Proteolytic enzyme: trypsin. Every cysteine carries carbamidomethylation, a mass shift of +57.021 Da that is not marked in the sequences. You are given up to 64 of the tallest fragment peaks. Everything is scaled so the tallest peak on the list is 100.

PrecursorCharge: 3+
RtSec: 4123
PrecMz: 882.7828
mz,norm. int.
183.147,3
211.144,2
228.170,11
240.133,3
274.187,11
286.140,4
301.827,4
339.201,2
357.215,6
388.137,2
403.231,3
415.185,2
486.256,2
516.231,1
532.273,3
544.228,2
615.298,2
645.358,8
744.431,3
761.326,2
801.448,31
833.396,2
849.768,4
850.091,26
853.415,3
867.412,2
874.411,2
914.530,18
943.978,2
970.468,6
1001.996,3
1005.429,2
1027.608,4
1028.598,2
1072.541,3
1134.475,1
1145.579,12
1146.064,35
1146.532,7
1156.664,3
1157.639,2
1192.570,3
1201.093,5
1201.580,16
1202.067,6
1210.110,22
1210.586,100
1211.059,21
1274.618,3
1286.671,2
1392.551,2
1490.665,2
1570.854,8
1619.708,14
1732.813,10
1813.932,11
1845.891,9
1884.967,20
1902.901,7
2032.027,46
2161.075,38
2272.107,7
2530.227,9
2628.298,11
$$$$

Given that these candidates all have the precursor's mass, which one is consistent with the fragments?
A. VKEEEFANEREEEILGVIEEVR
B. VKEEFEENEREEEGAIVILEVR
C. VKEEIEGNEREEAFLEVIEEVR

It's A: VKEEEFANEREEEILGVIEEVR. Count of matched b and y ions: 25 for A, 9 for B and 11 for C.

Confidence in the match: secure, 99%
Interpreted peaks:
2032.027 y17
2161.075 y18
801.448 y7
1884.967 y16
914.530 y8
1201.580 y20-NH3++
1619.708 b13
1145.579 y19++
274.187 y2
228.170 b2
1813.932 y15
1732.813 b14
1845.891 b15
2530.227 y21-NH3
645.358 y5
1570.854 y13
2272.107 y19-H2O
1902.901 b16
357.215 b3
1201.093 y20-H2O++
1027.608 y9
532.273 y4
744.431 y6
403.231 y3
1072.541 y18-NH3++
1156.664 y10
339.201 b3-H2O
615.298 b5
1490.665 b12
388.137 internal EEE
486.256 b4
211.144 b2-NH3
833.396 b7
516.231 internal KEEE